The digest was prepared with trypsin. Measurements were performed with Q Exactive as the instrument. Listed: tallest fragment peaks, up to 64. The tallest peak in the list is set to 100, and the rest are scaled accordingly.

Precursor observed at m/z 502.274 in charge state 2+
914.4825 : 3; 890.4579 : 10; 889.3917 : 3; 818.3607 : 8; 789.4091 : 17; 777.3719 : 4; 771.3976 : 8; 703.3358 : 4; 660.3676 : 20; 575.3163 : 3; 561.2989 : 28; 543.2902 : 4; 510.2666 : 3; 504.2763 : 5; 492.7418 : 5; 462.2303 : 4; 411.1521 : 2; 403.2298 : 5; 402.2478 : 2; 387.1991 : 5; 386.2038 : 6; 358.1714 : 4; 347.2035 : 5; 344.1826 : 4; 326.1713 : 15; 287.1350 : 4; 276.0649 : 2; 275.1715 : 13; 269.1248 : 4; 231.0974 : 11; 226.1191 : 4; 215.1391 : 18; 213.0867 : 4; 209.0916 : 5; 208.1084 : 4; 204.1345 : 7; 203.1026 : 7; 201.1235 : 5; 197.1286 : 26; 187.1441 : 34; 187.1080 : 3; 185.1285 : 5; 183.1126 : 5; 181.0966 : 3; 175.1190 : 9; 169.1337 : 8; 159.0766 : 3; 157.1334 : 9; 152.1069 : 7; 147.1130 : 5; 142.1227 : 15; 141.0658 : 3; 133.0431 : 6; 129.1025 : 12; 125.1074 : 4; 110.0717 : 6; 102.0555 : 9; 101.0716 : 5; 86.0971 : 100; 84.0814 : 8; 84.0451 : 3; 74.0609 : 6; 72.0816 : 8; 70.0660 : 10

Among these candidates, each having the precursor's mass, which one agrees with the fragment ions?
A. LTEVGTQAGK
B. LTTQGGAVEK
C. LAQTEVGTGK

The answer is A. For the b and y ions, the match counts are 11 for A, 4 for B and 4 for C.

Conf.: confident, 99%
Annotation:
immonium L/I 86.10
a2 187.14
y6 561.30
b2-H2O 197.13
y7 660.37
b2 215.14
y8 789.41
b3-H2O 326.17
y3 275.17
y1-H2O 129.10
internal TE 231.10
y9 890.46
immonium E 102.06
immonium K-NH3 84.08
immonium V 72.08
y8-H2O 771.40
y2 204.13
internal TE-CO 203.10
y4-NH3 386.20
immonium T 74.06
y1 147.11
y5 504.28
y4 403.23
immonium Q 101.07
b3 344.18
internal GTQ-H2O 269.12
internal GTQ 287.14
internal GTQA 358.17
y6-H2O 543.29
internal TE-H2O 213.09
immonium E-H2O 84.05
y2-NH3 187.11
internal GT 159.08
internal GT-H2O 141.07
Further peaks fit a co-eluting peptide: QPSDLDTAR, charge 2, m/z 501.75; its peaks: y1 175.12, b2 226.12, y3 347.20, y4 462.23, y5 575.32, y7 777.37